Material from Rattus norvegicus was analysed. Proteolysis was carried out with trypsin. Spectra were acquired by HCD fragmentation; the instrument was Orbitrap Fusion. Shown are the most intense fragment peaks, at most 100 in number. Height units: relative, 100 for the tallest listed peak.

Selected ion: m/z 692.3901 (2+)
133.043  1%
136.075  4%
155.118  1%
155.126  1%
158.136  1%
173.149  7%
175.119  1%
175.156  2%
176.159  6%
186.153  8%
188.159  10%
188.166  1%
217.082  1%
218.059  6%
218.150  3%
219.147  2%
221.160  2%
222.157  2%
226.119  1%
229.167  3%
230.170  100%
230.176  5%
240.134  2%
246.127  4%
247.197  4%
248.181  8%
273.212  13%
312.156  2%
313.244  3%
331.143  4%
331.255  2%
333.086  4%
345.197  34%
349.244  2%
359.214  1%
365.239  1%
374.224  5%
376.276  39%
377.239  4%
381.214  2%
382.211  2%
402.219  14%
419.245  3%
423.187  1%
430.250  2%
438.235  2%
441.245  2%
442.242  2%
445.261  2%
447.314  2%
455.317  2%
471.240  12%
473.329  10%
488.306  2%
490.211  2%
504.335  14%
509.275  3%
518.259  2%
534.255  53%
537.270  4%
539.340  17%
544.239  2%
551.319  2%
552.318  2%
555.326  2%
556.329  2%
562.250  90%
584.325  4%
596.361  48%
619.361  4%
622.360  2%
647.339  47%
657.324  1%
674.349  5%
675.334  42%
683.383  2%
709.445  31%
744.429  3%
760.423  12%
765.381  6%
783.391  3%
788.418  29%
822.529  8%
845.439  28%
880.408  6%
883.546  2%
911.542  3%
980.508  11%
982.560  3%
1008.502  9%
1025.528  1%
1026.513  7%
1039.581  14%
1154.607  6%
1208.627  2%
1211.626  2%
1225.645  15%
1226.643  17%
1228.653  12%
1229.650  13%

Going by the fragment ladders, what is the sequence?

Precursor m/z 692.3901 at 2+ works out to 1382.766 Da neutral mass.

y series, read from the C-terminus, beginning at water plus a proton (19.018):
y1 376.276: +357.258 = K(+229.16)
y2 539.340: +163.064 = Y
y3 596.361: +57.021 = G
y4 709.445: +113.084 = L/I
y5 822.529: +113.084 = L/I
y6 982.560: +160.031 = C(+57.02)
y7 1039.581: +57.021 = G
Difference between MH+ and the last y ion: 344.19 = D with the terminal +229.16

Beginning at a proton (1.007), read the b ions from the N-terminus:
b1 345.197: +344.190 = D with the terminal +229.16
b2 402.219: +57.022 = G
b3 562.250: +160.031 = C(+57.02)
b4 675.334: +113.084 = L/I
b5 788.418: +113.084 = L/I
b6 845.439: +57.021 = G
b7 1008.502: +163.063 = Y
MH+ minus water minus the last b ion: 357.26 = K(+229.16)

(+229.16)-DGC(+57.02)ILGYK(+229.16) is the matched peptide, and its calculated mass is 1382.763 Da. Telling L from I takes more than these masses.

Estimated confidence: near certain
Identified fragments: 376.28: y1; 539.34: y2; 596.36: y3; 709.45: y4; 822.53: y5; 982.56: y6; 1039.58: y7; 345.20: b1; 402.22: b2; 562.25: b3; 675.33: b4; 788.42: b5; 845.44: b6; 1008.50: b7; 544.24: b3-H2O; 657.32: b4-H2O; 374.22: a2; 534.26: a3; 647.34: a4; 760.42: a5; 980.51: a7; 683.38: parent-H2O++; 218.06: int GC(+57.02); 331.14: int GC(+57.02)I; 133.04: C(cam) immonium; 136.08: Y immonium; 230.17: cleaved tag